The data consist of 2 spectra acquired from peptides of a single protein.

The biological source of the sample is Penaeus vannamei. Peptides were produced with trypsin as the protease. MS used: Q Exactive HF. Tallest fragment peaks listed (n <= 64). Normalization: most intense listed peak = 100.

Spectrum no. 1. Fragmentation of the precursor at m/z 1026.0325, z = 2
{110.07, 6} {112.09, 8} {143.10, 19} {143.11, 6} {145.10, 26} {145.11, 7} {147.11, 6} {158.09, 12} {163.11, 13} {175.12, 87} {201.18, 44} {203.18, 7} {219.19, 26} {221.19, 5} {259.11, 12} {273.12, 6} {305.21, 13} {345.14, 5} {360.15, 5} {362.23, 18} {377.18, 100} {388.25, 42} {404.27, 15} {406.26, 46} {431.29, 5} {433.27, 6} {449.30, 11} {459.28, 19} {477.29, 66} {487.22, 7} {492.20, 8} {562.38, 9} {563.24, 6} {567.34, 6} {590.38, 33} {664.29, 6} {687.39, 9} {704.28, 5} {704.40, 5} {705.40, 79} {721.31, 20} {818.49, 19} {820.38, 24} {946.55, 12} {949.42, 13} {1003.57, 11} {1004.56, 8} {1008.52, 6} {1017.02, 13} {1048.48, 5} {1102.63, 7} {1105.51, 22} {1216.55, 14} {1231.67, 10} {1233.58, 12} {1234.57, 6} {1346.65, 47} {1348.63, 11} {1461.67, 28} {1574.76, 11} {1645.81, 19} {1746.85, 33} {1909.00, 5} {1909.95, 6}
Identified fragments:
175.12 → y1+
377.18 → y3+
492.20 → y4+
563.24 → y5+
664.29 → y6+
721.31 → y7+
820.38 → y8+
949.42 → y9+
1048.48 → y10+
1105.51 → y11+
1346.65 → y13+
1461.67 → y14+
1574.76 → y15+
1645.81 → y16+
406.26 → b1+
477.29 → b2+
590.38 → b3+
705.40 → b4+
818.49 → b5+
946.55 → b6+
1003.57 → b7+
1102.63 → b8+
1231.67 → b9+
158.09 → y1-NH3+
273.12 → y2-NH3+
360.15 → y3-NH3+
704.28 → y7-NH3+
1216.55 → y12-NH3+
459.28 → b2-H2O+
687.39 → b4-H2O+
449.30 → a2+
562.38 → a3+
1017.02 → prec-H2O++
345.14 → internal GTAD
112.09 → imm. R-NH3
305.21 → intact tag
Shortlist:
* (itraq8)-TAIDIQGVEVGTADSDR 99%

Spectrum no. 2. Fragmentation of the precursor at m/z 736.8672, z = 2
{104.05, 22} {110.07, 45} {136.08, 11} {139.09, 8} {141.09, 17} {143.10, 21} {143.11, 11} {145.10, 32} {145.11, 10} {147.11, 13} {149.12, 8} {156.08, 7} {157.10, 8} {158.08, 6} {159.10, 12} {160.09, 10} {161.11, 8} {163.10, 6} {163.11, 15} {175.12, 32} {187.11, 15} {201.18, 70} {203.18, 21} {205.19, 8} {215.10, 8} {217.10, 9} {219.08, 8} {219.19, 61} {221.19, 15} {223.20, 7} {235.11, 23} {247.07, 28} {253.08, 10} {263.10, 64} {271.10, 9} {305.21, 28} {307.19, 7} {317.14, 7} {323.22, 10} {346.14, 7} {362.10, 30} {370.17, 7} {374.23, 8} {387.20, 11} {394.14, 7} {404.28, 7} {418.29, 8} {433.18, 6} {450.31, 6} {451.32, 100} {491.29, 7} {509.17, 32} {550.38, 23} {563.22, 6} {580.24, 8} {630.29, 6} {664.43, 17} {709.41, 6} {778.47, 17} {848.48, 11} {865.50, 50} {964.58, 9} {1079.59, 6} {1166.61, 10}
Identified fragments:
451.32 → y1+
550.38 → y2+
664.43 → y3+
778.47 → y4+
865.50 → y5+
964.58 → y6+
1079.59 → y7+
263.10 → b2+
394.14 → b3+
509.17 → b4+
848.48 → y5-NH3+
235.11 → a2+
346.14 → internal MDV
362.10 → internal DMD
433.18 → internal MDVS
104.05 → imm. M
Shortlist:
* FDMDVSNNVK(itraq8) 99%

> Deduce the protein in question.
Dolichyl-diphosphooligosaccharide--protein glycosyltransferase subunit 2 (C7M84_014726, A0A3R7QH39).

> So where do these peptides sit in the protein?
TAIDIQGVEVGTADSDR (401-417), FDMDVSNNVK (491-500).

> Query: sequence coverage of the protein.
They account for 27 of the protein's 661 residues (4%).